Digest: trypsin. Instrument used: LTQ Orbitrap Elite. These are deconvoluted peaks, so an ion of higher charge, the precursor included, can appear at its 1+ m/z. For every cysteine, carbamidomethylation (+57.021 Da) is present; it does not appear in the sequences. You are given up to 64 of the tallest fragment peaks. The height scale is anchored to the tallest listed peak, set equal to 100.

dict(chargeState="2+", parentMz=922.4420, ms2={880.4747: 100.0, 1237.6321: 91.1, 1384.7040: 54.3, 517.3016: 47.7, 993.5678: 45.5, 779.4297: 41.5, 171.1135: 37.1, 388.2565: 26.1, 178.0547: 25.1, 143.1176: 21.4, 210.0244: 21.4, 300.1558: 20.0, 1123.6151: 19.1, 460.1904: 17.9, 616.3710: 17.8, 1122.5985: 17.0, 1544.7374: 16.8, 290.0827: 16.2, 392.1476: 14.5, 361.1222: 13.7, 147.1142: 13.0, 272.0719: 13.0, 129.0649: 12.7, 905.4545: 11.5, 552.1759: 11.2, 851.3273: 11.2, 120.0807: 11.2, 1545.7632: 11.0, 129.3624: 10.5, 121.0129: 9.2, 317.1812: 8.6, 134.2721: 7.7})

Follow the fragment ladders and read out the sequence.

Converting the precursor at m/z 922.4420 (2+) to neutral mass gives 1842.869 Da.

Start at 19.018 (water plus a proton) and follow the y series from the C-terminus:
y1 147.1142: +128.0964 = K
y3 388.2565: +241.1423 = a gap that fits L/I + Q (order open)
y4 517.3016: +129.0451 = E
y5 616.3710: +99.0694 = V
y6 779.4297: +163.0587 = Y
y7 880.4747: +101.0450 = T
y8 993.5678: +113.0931 = L/I
y9 1122.5985: +129.0307 = E
y10 1237.6321: +115.0336 = D
y11 1384.7040: +147.0719 = F
y12 1544.7374: +160.0334 = C(+57.02)
From the end of the y ladder to the whole peptide (MH+): 299.14 = an unassigned stretch

The b series is read from the N-terminus and starts from a proton (1.007):
b2 171.1135: +170.1062 = a gap that fits A + V, or G + L/I (order open)
b3 300.1558: +129.0423 = E
b4 460.1904: +160.0346 = C(+57.02)
b ion 851.3273: +391.1369 = an unassigned stretch

What the steps support is <gap 170.1062>ECFDELTYVE<gap 241.1423>K; they leave the rest open. Mass does not tell L from I, so L stands for either.

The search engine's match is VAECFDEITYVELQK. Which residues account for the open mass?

The gap of 170.1062 is VA, calculated 170.106.
The gap of 241.1423 is LQ, calculated 241.143.
Whole peptide: calculated 1842.871 Da, measured 1842.869.

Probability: 0.99
What each peak is:
  120.0807 imm F
  143.1176 a2
  147.1142 y1
  171.1135 b2
  272.0719 internal EC-H2O
  290.0827 internal EC
  300.1558 b3
  361.1222 internal AEC
  388.2565 y3
  392.1476 internal FDE
  460.1904 b4
  517.3016 y4
  552.1759 internal ECFD
  616.3710 y5
  779.4297 y6
  851.3273 b7
  880.4747 y7
  993.5678 y8
  1122.5985 y9
  1237.6321 y10
  1384.7040 y11
  1544.7374 y12